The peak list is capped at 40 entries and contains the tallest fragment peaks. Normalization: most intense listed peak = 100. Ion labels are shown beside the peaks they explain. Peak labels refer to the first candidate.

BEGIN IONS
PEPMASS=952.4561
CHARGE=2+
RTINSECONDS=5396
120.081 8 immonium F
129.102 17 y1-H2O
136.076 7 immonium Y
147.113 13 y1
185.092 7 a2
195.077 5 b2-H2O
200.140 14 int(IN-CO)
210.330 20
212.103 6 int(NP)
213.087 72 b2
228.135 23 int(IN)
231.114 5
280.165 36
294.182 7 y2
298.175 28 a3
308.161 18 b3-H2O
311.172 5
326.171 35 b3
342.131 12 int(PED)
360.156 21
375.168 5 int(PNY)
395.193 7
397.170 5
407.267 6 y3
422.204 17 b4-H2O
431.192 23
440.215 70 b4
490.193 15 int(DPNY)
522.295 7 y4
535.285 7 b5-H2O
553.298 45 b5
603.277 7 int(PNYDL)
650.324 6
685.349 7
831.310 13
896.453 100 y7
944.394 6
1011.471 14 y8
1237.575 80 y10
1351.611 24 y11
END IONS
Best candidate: [Delta:H(2)C(2)]-EGINLNPEDPNYDLFK
Estimated confidence: 85%
Close rivals: something unlisted (15%)
Calculated monoisotopic mass: 1902.9000 Da | Error: -1.2 ppm | Explained intensity: 81% | Bond coverage: 11 of 15 | Residues whose order the peaks leave open: E1-G2, P7-E8, P10-Y12

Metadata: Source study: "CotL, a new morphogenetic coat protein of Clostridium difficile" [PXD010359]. This one is from Clostridioides difficile 630. The study characterises CotL, a spore coat protein of Clostridioides difficile needed for assembly of the spore coat and exosporium. Shotgun proteomics of purified spores was used to identify spore proteins. Only one run, from strain 630 spores, is deposited here. Sample details: strain: 630; material: spores; extract: total spore proteins, urea 8 M. Proteins were subjected to digestion with trypsin. Instrument: Q Exactive HF, HCD.